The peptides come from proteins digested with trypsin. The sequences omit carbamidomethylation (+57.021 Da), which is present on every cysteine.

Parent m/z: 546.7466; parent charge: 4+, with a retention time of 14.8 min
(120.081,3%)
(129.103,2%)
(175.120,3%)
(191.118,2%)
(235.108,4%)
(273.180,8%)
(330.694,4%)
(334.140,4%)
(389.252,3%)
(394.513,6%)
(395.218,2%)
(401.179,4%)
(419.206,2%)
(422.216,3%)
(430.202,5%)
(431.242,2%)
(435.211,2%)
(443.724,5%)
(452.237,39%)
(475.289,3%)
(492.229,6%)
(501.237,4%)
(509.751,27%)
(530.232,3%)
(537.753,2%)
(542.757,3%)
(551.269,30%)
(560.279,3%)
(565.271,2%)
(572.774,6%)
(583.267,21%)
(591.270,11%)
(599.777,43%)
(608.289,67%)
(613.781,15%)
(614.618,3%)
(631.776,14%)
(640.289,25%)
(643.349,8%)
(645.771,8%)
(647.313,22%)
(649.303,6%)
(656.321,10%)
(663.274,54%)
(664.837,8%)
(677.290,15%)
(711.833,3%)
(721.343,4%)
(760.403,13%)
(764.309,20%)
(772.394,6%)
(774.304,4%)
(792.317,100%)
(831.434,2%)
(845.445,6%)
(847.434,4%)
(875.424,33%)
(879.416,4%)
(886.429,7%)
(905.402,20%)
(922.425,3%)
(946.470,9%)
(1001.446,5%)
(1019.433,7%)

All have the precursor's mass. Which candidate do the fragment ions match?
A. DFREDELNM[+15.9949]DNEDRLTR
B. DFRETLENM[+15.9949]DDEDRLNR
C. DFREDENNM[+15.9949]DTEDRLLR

A
b and y ions that find a matching peak: 13 for A, 3 for B and 4 for C.

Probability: 0.99
Peaks accounted for: {"imm(F)": 120.081, "y1+": 175.120, "a2+": 235.108, "y4++": 273.180, "y5++": 330.694, "y3+": 389.252, "y6++": 395.218, "int(RED)": 401.179, "b3+": 419.206, "y7-NH3++": 443.724, "y7++": 452.237, "y8-NH3++": 501.237, "y8++": 509.751, "b4-H2O+": 530.232, "y9-CH4SO++": 551.269, "y9++": 583.267, "y10-CH4SO++": 608.289, "y10-NH3++": 631.776, "y10++": 640.289, "y5-NH3+": 643.349, "b5+": 663.274, "y6-NH3+": 772.394, "b6-H2O+": 774.304, "b6+": 792.317, "b7+": 905.402}
Further peaks fit a co-eluting peptide: FADLSEAANR (2+, m/z 547.27): b3+ 334.140, y5+ 560.279, y6+ 647.313, y8+ 875.424